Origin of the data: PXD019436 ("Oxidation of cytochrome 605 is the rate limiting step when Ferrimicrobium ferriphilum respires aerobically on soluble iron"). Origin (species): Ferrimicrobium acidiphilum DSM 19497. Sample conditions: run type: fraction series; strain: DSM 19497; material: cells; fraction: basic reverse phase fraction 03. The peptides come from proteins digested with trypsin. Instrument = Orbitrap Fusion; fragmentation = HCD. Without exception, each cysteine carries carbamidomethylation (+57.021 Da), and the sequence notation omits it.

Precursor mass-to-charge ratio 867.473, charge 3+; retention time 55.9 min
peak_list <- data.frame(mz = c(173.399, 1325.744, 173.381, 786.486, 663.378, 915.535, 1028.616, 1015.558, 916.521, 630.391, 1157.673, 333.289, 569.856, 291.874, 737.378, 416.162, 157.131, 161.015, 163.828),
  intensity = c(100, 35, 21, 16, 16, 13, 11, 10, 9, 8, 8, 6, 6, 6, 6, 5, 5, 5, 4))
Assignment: VLFVDELAAGLM(+15.99)PAELEGVTQLLR
Certainty: 90%
Mods: oxidation on M12; Calculated monoisotopic mass: 2599.3931 Da; Neutral mass: 2599.397 Da
Fragment ions: 1325.744 = y12+; 786.486 = y7+; 663.378 = y12++; 915.535 = y8+; 1028.616 = y9+; 1015.558 = b10+; 630.391 = y5+; 1157.673 = y10+